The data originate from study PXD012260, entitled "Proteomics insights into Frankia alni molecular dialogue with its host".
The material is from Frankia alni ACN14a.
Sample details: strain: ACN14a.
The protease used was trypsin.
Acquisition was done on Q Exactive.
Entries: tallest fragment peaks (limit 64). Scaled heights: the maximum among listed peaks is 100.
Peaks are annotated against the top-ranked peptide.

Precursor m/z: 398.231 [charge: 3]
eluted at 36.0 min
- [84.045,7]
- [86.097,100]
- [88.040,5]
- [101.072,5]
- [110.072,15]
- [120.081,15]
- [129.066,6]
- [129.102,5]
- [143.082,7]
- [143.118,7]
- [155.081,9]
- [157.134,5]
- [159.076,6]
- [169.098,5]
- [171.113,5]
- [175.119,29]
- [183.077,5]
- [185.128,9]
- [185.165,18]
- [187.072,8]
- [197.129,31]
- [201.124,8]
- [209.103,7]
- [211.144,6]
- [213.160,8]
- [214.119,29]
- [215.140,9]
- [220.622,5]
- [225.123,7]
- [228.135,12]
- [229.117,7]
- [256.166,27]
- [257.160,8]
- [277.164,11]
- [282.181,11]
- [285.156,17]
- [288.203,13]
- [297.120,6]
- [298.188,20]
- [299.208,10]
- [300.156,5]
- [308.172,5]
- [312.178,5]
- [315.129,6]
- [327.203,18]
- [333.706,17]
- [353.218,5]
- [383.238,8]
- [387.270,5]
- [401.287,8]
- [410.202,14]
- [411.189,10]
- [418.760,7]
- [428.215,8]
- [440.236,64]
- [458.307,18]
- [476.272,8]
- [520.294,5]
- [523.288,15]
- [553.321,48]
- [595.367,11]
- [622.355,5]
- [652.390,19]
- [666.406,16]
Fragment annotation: immonium Q-17 (84.045), immonium L/I (86.097), immonium D (88.040), a1 (101.072), immonium H (110.072), internal GA (129.066), internal LG-28 (143.118), internal AD-28 (159.076), internal LG (171.113), y1 (175.119), b2-17 (183.077), internal IV-28 (185.165), internal AD (187.072), internal DL-28 (201.124), internal AH (209.103), internal IV (213.160), y4(2+) (220.622), internal DL (229.117), y5(2+) (277.164), b3-18 (297.120), internal ADL (300.156), y2 (312.178), b3 (315.129), y7(2+) (383.238), b4-18 (410.202), b4-17 (411.189), b4 (428.215), y4 (440.236), b5-18 (523.288), y5 (553.321), b6-18 (622.355), y6 (652.390)
Best candidate: QADLIVLGAHR [secure]
Molecular formula: C52H89N17O15; Theoretical neutral mass: 1191.6724 Da; Matched intensity: 56%; Bond coverage: 7 of 10; Source protein: Universal stress protein (uspA, Q0RSF9); Location: 113-123; Taxon: Frankia alni; Observed mass: 1191.671 Da; Order not fixed by the main ion series: Q1-D3, G8-A9
Probably mixed in: ELDAVAHAVIR (3+), giving y2 (288.203), y3 (387.270), y4 (458.307), y5 (595.367), y6 (666.406)